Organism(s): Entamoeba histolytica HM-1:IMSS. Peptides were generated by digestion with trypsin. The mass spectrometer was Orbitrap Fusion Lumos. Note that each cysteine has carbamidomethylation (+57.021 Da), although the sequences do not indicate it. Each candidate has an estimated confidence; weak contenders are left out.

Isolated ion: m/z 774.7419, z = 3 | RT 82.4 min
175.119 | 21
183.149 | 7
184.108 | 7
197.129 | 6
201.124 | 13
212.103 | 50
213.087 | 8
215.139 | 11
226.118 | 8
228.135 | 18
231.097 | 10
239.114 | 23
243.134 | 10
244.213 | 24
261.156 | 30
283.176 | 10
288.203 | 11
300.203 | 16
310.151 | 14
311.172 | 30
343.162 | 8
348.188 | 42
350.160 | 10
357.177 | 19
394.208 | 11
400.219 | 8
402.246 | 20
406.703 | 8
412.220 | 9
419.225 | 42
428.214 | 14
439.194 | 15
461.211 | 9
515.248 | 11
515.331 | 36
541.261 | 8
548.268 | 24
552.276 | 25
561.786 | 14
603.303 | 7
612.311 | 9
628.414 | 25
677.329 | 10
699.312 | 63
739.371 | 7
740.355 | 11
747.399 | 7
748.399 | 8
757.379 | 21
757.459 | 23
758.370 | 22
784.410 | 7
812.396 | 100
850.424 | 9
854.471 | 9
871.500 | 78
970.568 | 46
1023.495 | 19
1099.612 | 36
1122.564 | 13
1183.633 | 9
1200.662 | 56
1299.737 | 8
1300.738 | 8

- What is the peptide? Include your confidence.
  THAEIM(ox)IPNVTEVNELINLR (high)

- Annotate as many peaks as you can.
  812.396 (b7) | 871.500 (y7) | 699.312 (b6) | 1200.662 (y10) | 212.103 (internal PN) | 970.568 (y8) | 1099.612 (y9) | 515.331 (y4) | 311.172 (internal PNV) | 552.276 (b5) | 628.414 (y5) | 239.114 (b2) | 757.459 (y6) | 175.119 (y1) | 402.246 (y3) | 1023.495 (b9) | 357.177 (internal NEL) | 228.135 (internal IN) | 439.194 (b4) | 310.151 (b3) | 561.786 (b10 2+) | 1122.564 (b10) | 201.124 (internal VT) | 215.139 (internal EI-CO) | 288.203 (y2) | 350.160 (b6 2+) | 231.097 (internal TE) | 243.134 (internal EI) | 1183.633 (y10-NH3) | 612.311 (b11 2+) | 854.471 (y7-NH3) | 412.220 (internal PNVT) | 541.261 (internal PNVTE) | 213.087 (internal TE-H2O) | 748.399 (b7-CH4SO) | 1300.738 (y11 iso1) | 343.162 (internal EVN) | 1299.737 (y11) | 406.703 (b7 2+) | 603.303 (b11-H2O 2+) | 184.108 (internal PN-CO) | 747.399 (y13-NH3 2+)

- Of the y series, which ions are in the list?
  y1, y2, y3, y4, y5, y6, y7, y8, y9, y10 and y11.

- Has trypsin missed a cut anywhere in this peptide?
  No.

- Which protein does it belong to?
  Pyruvate, phosphate dikinase (PPDK, P37213), residues 705 to 724.

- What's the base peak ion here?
  m/z: 812.396 | Ion: b7 | Description: the first 7 residues (THAEIMI), charge 1+